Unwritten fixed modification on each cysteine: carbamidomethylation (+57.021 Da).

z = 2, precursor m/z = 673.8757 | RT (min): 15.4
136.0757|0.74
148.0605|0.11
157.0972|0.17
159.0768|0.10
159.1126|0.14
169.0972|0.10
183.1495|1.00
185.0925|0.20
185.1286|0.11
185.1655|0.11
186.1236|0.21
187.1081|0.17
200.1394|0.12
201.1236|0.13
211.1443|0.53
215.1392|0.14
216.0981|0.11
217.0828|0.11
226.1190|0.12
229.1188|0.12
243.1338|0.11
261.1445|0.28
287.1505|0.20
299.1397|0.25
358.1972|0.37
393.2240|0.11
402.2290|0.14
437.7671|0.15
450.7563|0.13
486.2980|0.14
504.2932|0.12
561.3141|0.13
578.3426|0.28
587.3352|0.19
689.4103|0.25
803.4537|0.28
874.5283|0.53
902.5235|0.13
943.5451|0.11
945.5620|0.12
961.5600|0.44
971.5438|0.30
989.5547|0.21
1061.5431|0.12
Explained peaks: {"148.06": "y1 +E", "261.14": "y2 +I", "358.20": "y3 +P", "504.29": "b4", "561.31": "b5 +G", "689.41": "b6 +K", "803.45": "b7 +N", "402.23": "b7++", "902.52": "b8 +V", "989.55": "b9 +S", "243.13": "y2-H2O", "287.15": "b2-NH3", "393.22": "b7-H2O++", "971.54": "b9-H2O", "874.53": "a8", "961.56": "a9"}
Matches:
  FRSIGKNVSPIE | 99%
Modifications: none; Theoretical neutral mass: 1345.7354 Da; Precursor mass error: +1.1 ppm; Bonds covered: 8 of 11; Stretches of unproven order: F1-I4

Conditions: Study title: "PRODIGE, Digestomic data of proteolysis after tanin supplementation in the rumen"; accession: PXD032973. The biological material was derived from Medicago x varia. The workflow contained no protease digestion step.